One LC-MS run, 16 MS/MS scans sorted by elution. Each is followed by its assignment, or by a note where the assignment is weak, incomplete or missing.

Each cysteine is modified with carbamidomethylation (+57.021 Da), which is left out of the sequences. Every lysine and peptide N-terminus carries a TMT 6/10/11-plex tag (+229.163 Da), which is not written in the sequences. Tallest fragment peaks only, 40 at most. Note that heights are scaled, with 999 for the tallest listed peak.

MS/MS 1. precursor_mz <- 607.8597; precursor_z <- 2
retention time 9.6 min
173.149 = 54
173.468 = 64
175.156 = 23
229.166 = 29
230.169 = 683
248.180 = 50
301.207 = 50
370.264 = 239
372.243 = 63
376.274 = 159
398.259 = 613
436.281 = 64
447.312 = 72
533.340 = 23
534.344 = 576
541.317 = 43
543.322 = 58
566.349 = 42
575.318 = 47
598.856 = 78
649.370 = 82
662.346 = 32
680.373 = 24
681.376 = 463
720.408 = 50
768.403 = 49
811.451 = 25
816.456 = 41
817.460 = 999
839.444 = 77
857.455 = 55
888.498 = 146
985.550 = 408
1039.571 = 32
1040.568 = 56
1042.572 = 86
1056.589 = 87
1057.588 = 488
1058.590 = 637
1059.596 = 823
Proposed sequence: PAPADSAK, 99%
Modifications: only the fixed ones | Calculated monoisotopic mass: 1213.7072 Da | Precursor mass error: -2.0 ppm | Bonds covered: 7 of 7 | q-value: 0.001 | Observed mass: 1213.705 Da
What each peak is: 230.169 intact tag, 370.264 a2, 376.274 y1, 398.259 b2, 447.312 y2, 534.344 y3, 566.349 b4, 598.856 parent-H2O^2+, 649.370 y4, 681.376 b5, 720.408 y5, 768.403 b6, 811.451 a7, 817.460 y6, 839.444 b7, 888.498 y7

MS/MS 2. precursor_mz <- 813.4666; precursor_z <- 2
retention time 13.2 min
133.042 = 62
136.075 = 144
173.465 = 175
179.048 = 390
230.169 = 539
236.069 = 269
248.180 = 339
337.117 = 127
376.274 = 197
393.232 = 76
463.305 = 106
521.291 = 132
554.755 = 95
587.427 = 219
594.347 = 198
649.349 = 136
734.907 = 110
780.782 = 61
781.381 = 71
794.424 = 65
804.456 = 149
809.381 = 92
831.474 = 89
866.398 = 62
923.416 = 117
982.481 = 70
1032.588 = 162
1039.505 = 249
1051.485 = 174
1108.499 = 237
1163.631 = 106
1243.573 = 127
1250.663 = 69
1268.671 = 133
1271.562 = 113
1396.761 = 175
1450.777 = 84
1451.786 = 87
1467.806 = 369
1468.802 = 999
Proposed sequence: KGGMAQ(+0.98)MSK, 98%
Modifications: deamidation on Q6 | Calculated monoisotopic mass: 1624.9249 Da | Precursor mass error: -3.9 ppm | Bonds covered: 6 of 8 | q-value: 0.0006 | Observed mass: 1624.919 Da
What each peak is: 230.169 intact tag, 376.274 y1, 463.305 y2, 587.427 b1, 594.347 y3, 794.424 y5, 804.456 parent-H2O^2+, 982.481 y7, 1032.588 b6, 1039.505 y8, 1163.631 b7, 1250.663 b8

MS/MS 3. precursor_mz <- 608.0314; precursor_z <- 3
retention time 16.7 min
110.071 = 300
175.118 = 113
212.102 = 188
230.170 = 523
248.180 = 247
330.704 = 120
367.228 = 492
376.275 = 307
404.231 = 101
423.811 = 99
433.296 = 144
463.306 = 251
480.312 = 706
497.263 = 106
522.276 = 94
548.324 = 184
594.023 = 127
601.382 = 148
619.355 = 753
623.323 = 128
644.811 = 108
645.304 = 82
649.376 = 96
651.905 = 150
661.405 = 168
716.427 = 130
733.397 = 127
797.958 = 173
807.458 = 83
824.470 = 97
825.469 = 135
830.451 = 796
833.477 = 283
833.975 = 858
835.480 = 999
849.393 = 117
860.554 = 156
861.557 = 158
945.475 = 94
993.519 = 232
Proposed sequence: HPVIIAHYIN(+0.98)GK picked at isotope +1, 30%
Observed mass: 1821.072 Da (M+1 peak)
What each peak is: 110.071 immonium H, 230.170 intact tag, 367.228 b1, 376.275 y1, 433.296 y2, 548.324 y3, 661.405 y4, 824.470 y5, 825.469 y5 isotope, 860.554 b6, 861.557 b6 isotope

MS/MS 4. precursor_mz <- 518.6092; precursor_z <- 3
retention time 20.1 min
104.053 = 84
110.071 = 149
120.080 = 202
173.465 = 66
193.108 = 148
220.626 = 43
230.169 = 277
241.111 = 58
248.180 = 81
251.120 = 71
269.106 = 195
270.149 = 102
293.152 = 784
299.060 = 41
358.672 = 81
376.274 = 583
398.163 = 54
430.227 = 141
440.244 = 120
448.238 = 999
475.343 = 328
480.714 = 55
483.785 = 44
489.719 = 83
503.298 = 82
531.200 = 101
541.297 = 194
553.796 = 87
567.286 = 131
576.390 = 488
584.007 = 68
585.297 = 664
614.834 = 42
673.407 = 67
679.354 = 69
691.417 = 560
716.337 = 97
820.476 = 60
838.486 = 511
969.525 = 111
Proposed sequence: W(+31.99)HMFDTVK, 90%
Modifications: dioxidation on W1 | Calculated monoisotopic mass: 1552.8114 Da | Precursor mass error: -3.6 ppm | Bonds covered: 7 of 7 | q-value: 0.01 | Observed mass: 1552.806 Da
What each peak is: 104.053 immonium M, 110.071 immonium H, 120.080 immonium F, 230.169 intact tag, 241.111 int. HM-CO, 269.106 int. HM, 293.152 b2^2+, 358.672 b3^2+, 376.274 y1, 448.238 b1, 475.343 y2, 480.714 b5-H2O^2+, 489.719 b5^2+, 531.200 int. HMFD, 553.796 y7^2+, 567.286 b2-H2O, 576.390 y3, 585.297 b2, 673.407 y4-H2O, 691.417 y4, 716.337 b3, 820.476 y5-H2O, 838.486 y5, 969.525 y6

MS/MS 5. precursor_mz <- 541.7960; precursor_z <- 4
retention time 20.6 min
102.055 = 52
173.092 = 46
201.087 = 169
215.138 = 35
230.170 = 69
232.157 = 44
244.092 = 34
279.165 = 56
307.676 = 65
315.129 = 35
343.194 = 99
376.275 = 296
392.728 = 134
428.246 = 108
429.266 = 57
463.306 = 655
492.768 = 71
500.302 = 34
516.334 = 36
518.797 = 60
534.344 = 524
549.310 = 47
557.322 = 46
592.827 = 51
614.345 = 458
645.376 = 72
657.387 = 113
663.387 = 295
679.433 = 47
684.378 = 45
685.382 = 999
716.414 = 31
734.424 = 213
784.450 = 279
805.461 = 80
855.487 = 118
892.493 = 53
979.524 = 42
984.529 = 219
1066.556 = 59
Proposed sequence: AQAGGAVAEISSSAAEASK picked at isotope +1, 99%
Modifications: only the fixed ones | Calculated monoisotopic mass: 2162.1585 Da | Bonds covered: 17 of 18 | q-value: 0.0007 | Observed mass: 2163.155 Da (M+1 peak)
What each peak is: 102.055 immonium E, 173.092 int. AE-CO, 201.087 int. AE, 230.170 intact tag, 232.157 y2^2+, 376.275 y1, 429.266 b2, 463.306 y2, 500.302 b3, 516.334 y3-H2O, 534.344 y3, 557.322 b4, 614.345 b5, 645.376 y4-H2O, 657.387 a6, 663.387 y4, 685.382 b6, 716.414 y5-H2O, 734.424 y5, 784.450 b7, 805.461 y6, 855.487 b8, 892.493 y7, 979.524 y8, 984.529 b9, 1066.556 y9

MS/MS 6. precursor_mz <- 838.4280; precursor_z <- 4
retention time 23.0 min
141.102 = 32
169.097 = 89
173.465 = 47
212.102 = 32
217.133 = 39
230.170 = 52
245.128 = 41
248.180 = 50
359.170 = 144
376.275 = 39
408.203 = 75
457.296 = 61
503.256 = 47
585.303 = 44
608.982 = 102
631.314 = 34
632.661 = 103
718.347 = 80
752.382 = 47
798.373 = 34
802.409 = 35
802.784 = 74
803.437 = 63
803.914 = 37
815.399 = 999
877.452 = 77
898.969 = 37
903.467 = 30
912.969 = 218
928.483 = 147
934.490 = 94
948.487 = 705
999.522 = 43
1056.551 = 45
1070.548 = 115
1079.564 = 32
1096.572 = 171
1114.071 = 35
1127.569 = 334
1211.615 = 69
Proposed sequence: LNPNSHEFRPNAFAAPFNPAIPSQGSSPR picked at isotope +1, 90%
Modifications: only the fixed ones | Calculated monoisotopic mass: 3348.6955 Da | Bonds covered: 13 of 28 | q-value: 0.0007 | Observed mass: 3349.683 Da (M+1 peak)
What each peak is: 141.102 int. AP-CO, 169.097 int. AP, 212.102 int. NP, 217.133 int. PF-CO, 230.170 intact tag, 245.128 int. PF, 359.170 int. PFN, 408.203 y8^2+, 457.296 b2, 503.256 y5, 585.303 b13^3+, 608.982 b14^3+, 631.314 y6, 632.661 b15^3+, 718.347 y7, 798.373 y8-NH3, 803.914 b12^2+, 815.399 y8, 877.452 b13^2+, 912.969 b14^2+, 928.483 y9, 948.487 b15^2+, 999.522 y10, 1070.548 b17^2+, 1096.572 y11, 1127.569 b18^2+, 1211.615 b20^2+

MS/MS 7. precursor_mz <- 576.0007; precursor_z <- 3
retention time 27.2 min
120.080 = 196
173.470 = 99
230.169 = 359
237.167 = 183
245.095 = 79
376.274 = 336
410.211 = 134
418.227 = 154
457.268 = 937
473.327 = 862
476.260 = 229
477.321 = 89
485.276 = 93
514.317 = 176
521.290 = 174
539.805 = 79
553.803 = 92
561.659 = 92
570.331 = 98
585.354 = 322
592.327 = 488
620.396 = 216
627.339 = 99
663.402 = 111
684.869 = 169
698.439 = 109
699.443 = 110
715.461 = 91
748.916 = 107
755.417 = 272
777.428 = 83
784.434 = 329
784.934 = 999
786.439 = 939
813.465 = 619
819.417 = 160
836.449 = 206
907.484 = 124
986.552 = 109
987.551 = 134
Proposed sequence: unassigned
Observed mass: 1724.980 Da

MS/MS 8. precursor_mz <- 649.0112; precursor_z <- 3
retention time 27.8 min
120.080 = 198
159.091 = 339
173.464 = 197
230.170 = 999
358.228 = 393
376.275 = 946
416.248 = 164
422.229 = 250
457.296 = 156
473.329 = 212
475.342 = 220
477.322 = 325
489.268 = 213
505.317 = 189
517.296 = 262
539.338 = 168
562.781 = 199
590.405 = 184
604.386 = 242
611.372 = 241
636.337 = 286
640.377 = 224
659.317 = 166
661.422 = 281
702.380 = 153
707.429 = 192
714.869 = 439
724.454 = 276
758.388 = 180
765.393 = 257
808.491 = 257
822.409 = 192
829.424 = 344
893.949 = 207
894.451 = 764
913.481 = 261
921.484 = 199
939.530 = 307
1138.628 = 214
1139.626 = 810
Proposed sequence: WTPPYIDNPAYK plus a sodium ion in place of a proton (+21.982 Da), site not determined, 40%
Observed mass: 1944.012 Da
What each peak is: 159.091 immonium W, 230.170 intact tag, 376.275 y1, 416.248 b1, 517.296 b2, 539.338 y2, 707.429 y4, 714.869 y10^2+, 765.393 y11^2+

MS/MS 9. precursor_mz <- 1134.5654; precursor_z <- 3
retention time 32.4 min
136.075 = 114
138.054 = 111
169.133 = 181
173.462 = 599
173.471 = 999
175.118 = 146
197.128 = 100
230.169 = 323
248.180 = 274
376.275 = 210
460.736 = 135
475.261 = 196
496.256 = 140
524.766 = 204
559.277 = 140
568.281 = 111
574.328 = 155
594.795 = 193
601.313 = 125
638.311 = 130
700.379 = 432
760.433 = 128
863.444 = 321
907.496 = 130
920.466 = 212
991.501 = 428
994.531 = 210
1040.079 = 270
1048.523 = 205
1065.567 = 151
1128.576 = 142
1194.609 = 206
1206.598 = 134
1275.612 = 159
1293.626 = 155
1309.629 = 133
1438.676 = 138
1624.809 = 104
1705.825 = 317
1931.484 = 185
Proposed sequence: DQQVYGAGSASLFAAPVAEDEASFSVVSNVR picked at isotope +1, 99%
Modifications: only the fixed ones | Calculated monoisotopic mass: 3399.6786 Da | Bonds covered: 20 of 30 | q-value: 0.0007 | Observed mass: 3400.674 Da (M+1 peak)
What each peak is: 136.075 immonium Y, 169.133 int. PV-CO, 175.118 y1, 197.128 int. PV, 230.169 intact tag, 475.261 y4, 574.328 y5, 601.313 b3, 700.379 b4, 760.433 y7, 863.444 b5, 907.496 y8, 920.466 b6, 991.501 b7, 994.531 y9, 1048.523 b8, 1065.567 y10, 1194.609 y11, 1206.598 b10, 1275.612 b11-H2O, 1293.626 b11, 1309.629 y12, 1438.676 y13, 1624.809 b14, 1705.825 y16

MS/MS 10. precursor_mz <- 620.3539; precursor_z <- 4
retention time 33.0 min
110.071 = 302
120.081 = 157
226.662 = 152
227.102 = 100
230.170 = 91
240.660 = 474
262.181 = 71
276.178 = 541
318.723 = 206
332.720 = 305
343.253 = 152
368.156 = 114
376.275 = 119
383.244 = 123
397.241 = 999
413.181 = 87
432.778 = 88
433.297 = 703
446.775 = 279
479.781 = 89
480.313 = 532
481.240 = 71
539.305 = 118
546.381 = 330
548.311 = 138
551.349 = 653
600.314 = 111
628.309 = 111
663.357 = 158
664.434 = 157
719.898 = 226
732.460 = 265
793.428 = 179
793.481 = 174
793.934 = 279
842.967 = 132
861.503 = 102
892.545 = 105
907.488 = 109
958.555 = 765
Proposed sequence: LHALEVFLTEHPEWIGK picked at isotope +1, 99%
Modifications: only the fixed ones | Calculated monoisotopic mass: 2476.3884 Da | Bonds covered: 15 of 16 | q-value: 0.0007 | Observed mass: 2477.386 Da (M+1 peak)
What each peak is: 110.071 immonium H, 120.081 immonium F, 227.102 int. PE, 230.170 intact tag, 240.660 b2^2+, 276.178 b3^2+, 332.720 b4^2+, 343.253 b1, 368.156 int. TEH, 376.275 y1, 397.241 b5^2+, 413.181 int. PEW, 433.297 y2, 446.775 b6^2+, 479.781 y6^2+, 480.313 b2, 481.240 int. LTEH, 539.305 y7-H2O^2+, 546.381 y3, 548.311 y7^2+, 551.349 b3, 663.357 y9^2+, 664.434 b4, 719.898 y10^2+, 732.460 y4, 793.428 y11^2+, 793.481 b5, 793.934 y11^2+ isotope, 842.967 y12^2+, 861.503 y5, 892.545 b6, 907.488 y13^2+, 958.555 y6

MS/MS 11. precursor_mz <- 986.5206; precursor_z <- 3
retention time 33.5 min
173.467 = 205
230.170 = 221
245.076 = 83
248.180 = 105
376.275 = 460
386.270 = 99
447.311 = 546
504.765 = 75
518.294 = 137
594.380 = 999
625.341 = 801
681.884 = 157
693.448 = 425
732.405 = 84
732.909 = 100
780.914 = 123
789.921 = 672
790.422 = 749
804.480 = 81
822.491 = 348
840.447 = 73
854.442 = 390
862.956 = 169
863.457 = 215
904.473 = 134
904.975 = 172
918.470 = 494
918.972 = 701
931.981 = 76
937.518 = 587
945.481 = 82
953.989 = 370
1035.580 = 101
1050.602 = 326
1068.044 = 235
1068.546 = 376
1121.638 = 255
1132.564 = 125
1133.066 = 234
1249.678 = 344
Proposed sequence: RPLFYEVDITDEQ(+0.98)ALDEVFAK, 90%
Modifications: deamidation on Q13 | Calculated monoisotopic mass: 2956.5476 Da | Precursor mass error: -2.6 ppm | Bonds covered: 15 of 20 | Observed mass: 2956.540 Da
What each peak is: 230.170 intact tag, 245.076 int. DE, 376.275 y1, 386.270 b1, 447.311 y2, 518.294 b6^2+, 594.380 y3, 625.341 b8^2+, 681.884 b9^2+, 693.448 y4, 732.405 b10^2+, 732.909 b10^2+ isotope, 780.914 b11-H2O^2+, 789.921 b11^2+, 790.422 b11^2+ isotope, 804.480 y5-H2O, 822.491 y5, 854.442 b12^2+, 937.518 y6, 945.481 b14-H2O^2+, 1035.580 b6, 1050.602 y7, 1068.546 b16^2+, 1121.638 y8, 1133.066 b17^2+, 1249.678 b8

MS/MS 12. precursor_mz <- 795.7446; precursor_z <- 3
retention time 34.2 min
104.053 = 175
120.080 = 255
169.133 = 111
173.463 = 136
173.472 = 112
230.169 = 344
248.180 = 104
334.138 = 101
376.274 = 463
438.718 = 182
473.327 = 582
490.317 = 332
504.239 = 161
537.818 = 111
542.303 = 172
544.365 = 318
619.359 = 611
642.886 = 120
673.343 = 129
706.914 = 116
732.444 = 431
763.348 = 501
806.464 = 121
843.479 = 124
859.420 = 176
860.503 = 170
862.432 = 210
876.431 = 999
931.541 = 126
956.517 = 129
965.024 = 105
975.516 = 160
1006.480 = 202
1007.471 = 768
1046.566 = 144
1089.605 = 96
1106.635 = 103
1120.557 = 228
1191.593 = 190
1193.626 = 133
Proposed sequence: ETDGMLMLAFDAQLENK picked at isotope +1, 99%
Modifications: only the fixed ones | Calculated monoisotopic mass: 2383.2169 Da | Bonds covered: 12 of 16 | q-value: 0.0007 | Observed mass: 2384.212 Da (M+1 peak)
What each peak is: 104.053 immonium M, 120.080 immonium F, 230.169 intact tag, 334.138 int. AFD, 376.274 y1, 490.317 y2, 619.359 y3, 732.444 y4, 763.348 b5, 843.479 y5-NH3, 860.503 y5, 876.431 b6, 931.541 y6, 1007.471 b7, 1046.566 y7, 1120.557 b8, 1191.593 b9, 1193.626 y8

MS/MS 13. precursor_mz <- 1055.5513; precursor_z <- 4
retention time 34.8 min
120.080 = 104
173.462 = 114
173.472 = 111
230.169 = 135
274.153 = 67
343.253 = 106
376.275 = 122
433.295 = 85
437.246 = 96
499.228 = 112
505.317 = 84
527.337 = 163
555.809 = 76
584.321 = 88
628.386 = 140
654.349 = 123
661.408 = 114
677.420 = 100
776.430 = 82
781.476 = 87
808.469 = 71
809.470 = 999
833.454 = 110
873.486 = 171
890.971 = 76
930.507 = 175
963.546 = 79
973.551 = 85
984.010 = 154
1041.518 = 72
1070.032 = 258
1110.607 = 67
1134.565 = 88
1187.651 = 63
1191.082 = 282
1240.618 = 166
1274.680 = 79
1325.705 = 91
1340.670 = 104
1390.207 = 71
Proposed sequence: LPSPGQPGFGSALVSLVNQGDWDCEINKDMLGK picked at isotope +2, 99%
Modifications: only the fixed ones | Calculated monoisotopic mass: 4216.1905 Da | Bonds covered: 18 of 32 | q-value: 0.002 | Observed mass: 4218.176 Da (M+2 peak)
What each peak is: 120.080 immonium F, 230.169 intact tag, 343.253 b1, 376.275 y1, 433.295 y2, 527.337 b3, 677.420 y4, 781.476 a6, 809.470 b6, 833.454 y10^2+, 890.971 y11^2+, 963.546 b8, 984.010 y12^2+, 1041.518 y13^2+, 1070.032 y14^2+, 1110.607 b9, 1191.082 y16^2+, 1240.618 y17^2+, 1325.705 b12, 1340.670 y19^2+, 1390.207 y20^2+

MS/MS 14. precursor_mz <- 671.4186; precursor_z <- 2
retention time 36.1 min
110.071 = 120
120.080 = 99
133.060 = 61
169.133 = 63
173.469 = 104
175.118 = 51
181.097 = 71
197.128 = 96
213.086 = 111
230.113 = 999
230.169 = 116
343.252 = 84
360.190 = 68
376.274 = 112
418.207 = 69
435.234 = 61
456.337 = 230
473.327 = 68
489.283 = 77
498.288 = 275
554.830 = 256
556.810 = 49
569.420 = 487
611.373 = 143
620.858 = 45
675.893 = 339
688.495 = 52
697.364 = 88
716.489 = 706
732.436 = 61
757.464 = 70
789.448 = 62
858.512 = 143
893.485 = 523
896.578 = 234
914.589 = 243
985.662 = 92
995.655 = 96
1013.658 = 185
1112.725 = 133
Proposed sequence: ILIFPTVVPN, 99%
Modifications: only the fixed ones | Calculated monoisotopic mass: 1340.8271 Da | Precursor mass error: -3.3 ppm | Bonds covered: 8 of 9 | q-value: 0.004 | Observed mass: 1340.823 Da | Cleavage: one end was not made by the enzyme
What each peak is: 120.080 immonium F, 133.060 y1, 169.133 int. VP-CO, 197.128 int. VP, 213.086 y2-NH3, 230.113 y2, 230.169 intact tag, 343.252 b1, 456.337 b2, 569.420 b3, 688.495 a4, 716.489 b4, 896.578 b6-H2O, 914.589 b6, 985.662 a7, 1013.658 b7, 1112.725 b8

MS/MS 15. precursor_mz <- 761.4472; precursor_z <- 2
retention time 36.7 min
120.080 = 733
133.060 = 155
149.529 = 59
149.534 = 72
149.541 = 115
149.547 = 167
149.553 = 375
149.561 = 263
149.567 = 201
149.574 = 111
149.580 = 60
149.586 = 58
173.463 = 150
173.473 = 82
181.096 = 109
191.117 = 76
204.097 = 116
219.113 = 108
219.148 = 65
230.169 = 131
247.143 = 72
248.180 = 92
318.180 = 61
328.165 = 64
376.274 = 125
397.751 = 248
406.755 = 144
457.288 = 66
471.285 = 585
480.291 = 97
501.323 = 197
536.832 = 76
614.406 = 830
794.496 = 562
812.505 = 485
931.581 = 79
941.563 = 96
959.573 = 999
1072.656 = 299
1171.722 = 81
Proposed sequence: VTALPTFIVFAN, 99%
Modifications: only the fixed ones | Calculated monoisotopic mass: 1520.8806 Da | Precursor mass error: -0.5 ppm | Bonds covered: 8 of 11 | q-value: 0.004 | Observed mass: 1520.880 Da | Cleavage: one end was not made by the enzyme
What each peak is: 120.080 immonium F, 133.060 y1, 191.117 int. FA-CO, 204.097 y2, 219.113 int. FA, 219.148 int. VF-CO, 230.169 intact tag, 247.143 int. VF, 318.180 int. VFA, 501.323 b3, 614.406 b4, 794.496 b6-H2O, 812.505 b6, 931.581 a7, 941.563 b7-H2O, 959.573 b7, 1072.656 b8, 1171.722 b9

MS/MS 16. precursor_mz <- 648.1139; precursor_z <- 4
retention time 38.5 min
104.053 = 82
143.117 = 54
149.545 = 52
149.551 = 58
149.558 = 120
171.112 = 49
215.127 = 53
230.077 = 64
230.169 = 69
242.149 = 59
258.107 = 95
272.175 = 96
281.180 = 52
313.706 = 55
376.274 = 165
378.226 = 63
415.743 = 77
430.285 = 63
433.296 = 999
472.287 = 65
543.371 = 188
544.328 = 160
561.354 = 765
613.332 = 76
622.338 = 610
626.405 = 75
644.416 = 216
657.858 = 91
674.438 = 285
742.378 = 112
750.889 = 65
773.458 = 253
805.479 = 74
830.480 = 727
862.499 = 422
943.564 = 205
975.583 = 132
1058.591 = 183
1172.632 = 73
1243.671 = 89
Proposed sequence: LSITEGIDNAAEGLIGMLQGK picked at isotope +1, 99%
Modifications: only the fixed ones | Calculated monoisotopic mass: 2587.4297 Da | Bonds covered: 16 of 20 | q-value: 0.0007 | Observed mass: 2588.426 Da (M+1 peak)
What each peak is: 104.053 immonium M, 143.117 int. GI-CO, 171.112 int. GI, 230.077 int. DN, 230.169 intact tag, 242.149 int. LQ, 258.107 int. AEG, 281.180 y3^2+, 376.274 y1, 430.285 b2, 433.296 y2, 543.371 b3, 544.328 y3-NH3, 561.354 y3, 626.405 b4-H2O, 644.416 b4, 674.438 y4, 773.458 b5, 805.479 y5, 830.480 b6, 862.499 y6, 943.564 b7, 975.583 y7, 1058.591 b8, 1172.632 b9, 1243.671 b10

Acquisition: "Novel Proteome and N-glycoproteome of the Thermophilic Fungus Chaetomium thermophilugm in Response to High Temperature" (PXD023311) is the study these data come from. Organism of origin: Thermochaetoides thermophila. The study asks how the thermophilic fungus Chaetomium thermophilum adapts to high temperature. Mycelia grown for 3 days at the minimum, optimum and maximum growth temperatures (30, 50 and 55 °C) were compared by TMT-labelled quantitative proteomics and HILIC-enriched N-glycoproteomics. Experimental condition: strain: CGMCC 3.17990; material: mycelium; medium: CCM medium; time: 3 days growth; temperature: 30, 50 and 55 °C mixed in one TMT set; fraction: 14. Cleavage enzyme: trypsin. Fragmentation: HCD; instrument: Q Exactive Plus.